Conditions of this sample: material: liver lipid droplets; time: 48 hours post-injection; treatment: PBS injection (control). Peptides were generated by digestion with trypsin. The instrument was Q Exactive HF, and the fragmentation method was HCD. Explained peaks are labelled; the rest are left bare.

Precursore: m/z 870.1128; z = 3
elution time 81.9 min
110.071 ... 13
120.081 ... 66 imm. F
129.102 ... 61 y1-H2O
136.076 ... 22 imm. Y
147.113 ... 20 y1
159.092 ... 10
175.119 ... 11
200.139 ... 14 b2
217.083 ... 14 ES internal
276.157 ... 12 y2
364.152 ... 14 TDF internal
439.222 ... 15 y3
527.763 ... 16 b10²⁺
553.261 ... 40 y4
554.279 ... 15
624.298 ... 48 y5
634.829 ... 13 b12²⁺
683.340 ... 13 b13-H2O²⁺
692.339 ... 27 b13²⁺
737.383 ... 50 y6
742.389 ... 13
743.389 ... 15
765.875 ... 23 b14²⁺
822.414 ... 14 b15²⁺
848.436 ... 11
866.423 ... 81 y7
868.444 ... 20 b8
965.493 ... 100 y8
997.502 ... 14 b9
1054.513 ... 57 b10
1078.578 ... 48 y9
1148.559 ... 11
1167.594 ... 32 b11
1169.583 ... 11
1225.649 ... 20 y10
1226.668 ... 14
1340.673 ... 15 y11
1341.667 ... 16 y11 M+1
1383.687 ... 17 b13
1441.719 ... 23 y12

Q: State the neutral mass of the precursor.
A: 2607.317 Da [(m/z − 1.00728) × 3].

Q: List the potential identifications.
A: KAPQESLNEGITDFLVELANYEK, probability 0.99